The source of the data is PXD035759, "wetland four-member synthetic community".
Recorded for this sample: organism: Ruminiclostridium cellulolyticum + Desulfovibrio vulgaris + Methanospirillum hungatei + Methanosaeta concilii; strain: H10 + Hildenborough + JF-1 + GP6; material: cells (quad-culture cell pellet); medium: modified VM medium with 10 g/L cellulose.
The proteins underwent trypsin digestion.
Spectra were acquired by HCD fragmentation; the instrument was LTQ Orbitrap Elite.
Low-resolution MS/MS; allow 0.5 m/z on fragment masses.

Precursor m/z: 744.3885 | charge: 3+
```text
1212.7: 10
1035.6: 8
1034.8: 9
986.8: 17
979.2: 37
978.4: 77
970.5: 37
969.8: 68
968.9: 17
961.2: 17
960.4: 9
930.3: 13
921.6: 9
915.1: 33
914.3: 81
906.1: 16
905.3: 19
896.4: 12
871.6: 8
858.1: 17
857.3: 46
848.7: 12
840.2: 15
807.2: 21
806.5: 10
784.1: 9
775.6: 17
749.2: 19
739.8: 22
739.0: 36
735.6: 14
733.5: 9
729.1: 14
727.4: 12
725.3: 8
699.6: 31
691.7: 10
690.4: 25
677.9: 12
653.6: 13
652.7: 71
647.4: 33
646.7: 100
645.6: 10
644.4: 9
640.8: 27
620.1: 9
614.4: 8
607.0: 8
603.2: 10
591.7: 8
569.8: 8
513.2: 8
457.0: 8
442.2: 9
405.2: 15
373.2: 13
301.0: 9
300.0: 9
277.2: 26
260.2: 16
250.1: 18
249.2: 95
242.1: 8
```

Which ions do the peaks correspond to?
260.2 [y2 +LK] | 373.2 [y3 +I] | 644.4 [y6 +ATV] | 775.6 [y7 +M] | 457.0 [y8^2 +H] | 1212.7 [y11 +GNE] | 607.0 [y11^2] | 699.6 [y13^2 +GK] | 749.2 [y14^2 +V] | 806.5 [y15^2 +D] | 857.3 [y16^2 +T] | 914.3 [y17^2 +N] | 978.4 [y18^2 +Q] | 652.7 [y18^3] | 1034.8 [y19^2 +I] | 277.2 [b2 +YI] | 405.2 [b3 +Q] | 729.1 [b13^2] | 930.3 [b17^2] | 986.8 [b18^2 +I] | 242.1 [y2-H2O] | 603.2 [b5-NH3] | 871.6 [b16-H2O^2] | 614.4 [b17-H2O^3] | 249.2 [a2]

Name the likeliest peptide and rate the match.
YIQNTDVGKGNEHMATVILK (confidence 99%)

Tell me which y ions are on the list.
y2, y3, y6, y7, y8, y11, y13, y14, y15, y16, y17, y18 and y19.

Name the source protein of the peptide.
Cytochrome b5 (Ccel_0362, B8I5T0, Ruminiclostridium cellulolyticum), residues 73 to 92.